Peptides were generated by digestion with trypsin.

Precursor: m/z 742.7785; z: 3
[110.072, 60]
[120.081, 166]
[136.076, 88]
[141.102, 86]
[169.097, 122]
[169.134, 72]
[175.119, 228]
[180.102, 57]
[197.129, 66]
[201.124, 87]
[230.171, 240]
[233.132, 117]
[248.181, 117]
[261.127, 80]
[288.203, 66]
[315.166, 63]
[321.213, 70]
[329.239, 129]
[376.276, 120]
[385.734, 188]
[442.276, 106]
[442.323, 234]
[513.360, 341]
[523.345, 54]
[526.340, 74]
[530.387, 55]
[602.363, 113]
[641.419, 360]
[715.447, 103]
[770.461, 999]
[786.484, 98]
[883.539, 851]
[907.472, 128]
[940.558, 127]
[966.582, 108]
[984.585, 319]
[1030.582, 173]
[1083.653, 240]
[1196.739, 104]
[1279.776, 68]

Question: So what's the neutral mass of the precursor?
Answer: 2225.314 Da, found by subtracting 1.00728 from the m/z and multiplying the difference by 3.

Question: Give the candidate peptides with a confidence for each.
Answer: [TMT6plex]-VLAQEIM[Oxidation]IVTPAISNLIR
Match confidence: 99%

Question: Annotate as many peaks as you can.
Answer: internal PA-CO = 141.102, internal PA = 169.097, y1 = 175.119, internal VT = 201.124, whole tag = 230.171, internal IM[Oxidation]-CO = 233.132, internal IM[Oxidation] = 261.127, y2 = 288.203, internal ISN = 315.166, b1 = 329.239, y8++ = 442.276, b2 = 442.323, b3 = 513.360, y5 = 602.363, b4 = 641.419, y6 = 715.447, b5 = 770.461, y7 = 786.484, b6 = 883.539, y9-H2O = 966.582, y9 = 984.585, b7 = 1030.582, y10 = 1083.653, y11 = 1196.739, y12-CH4SO = 1279.776

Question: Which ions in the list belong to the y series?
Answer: y1, y2, y5, y6, y7, y8, y9, y10 and y11.